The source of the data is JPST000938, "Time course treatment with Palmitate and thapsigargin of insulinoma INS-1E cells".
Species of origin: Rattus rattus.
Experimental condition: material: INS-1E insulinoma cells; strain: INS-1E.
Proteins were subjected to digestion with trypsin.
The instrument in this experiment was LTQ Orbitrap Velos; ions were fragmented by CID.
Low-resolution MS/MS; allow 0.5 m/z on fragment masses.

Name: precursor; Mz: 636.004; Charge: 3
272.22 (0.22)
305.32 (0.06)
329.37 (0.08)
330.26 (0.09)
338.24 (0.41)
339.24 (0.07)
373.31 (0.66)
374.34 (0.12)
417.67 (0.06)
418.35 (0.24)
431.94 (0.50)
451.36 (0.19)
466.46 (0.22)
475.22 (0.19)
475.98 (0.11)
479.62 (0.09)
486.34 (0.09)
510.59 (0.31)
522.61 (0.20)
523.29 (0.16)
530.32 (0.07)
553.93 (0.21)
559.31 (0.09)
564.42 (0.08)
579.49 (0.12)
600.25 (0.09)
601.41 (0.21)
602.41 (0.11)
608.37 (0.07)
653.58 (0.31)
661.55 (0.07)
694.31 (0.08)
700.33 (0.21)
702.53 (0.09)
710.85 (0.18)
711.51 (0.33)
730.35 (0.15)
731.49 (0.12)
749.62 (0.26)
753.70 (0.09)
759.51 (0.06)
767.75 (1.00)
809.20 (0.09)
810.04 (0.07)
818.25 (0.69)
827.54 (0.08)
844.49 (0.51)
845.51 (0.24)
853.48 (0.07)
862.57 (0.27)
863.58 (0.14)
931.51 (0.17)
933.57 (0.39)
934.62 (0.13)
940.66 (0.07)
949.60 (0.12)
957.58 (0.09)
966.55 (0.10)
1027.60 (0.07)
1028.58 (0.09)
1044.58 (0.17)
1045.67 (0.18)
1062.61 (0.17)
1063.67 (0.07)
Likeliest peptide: (itraq8)-LGC(cam)NISINEDITPR
ID confidence: near certain
Other contenders: none in contention
Mods: an iTRAQ 8-plex tag on the N-terminus and carbamidomethylation on C3
Molecular formula: C73[13C]7H136N23[15N]O27S
Calculated monoisotopic mass: 1904.9933 Da
Matched intensity: 53%
Backbone bonds with an ion: 10 of 13
Protein: AMSH-like protease (Stambpl1, M0RA63)
Residues: 49-62
Measured neutral mass: 1904.990 Da
Annotation:
y2: 272.22
y3: 373.31
y3 iso1: 374.34
b1: 418.35
b5++: 431.94
y8++: 479.62
y4: 486.34
y10++: 579.49
y5: 601.41
b9++: 653.58
b10++: 710.85
y6: 730.35
b11++: 767.75
b12-H2O++: 809.20
b12++: 818.25
y7-NH3: 827.54
y7: 844.49
b5: 862.57
b5 iso1: 863.58
b6: 949.60
y8: 957.58
y9-NH3: 1027.60
y9: 1044.58
b7: 1062.61
b7 iso1: 1063.67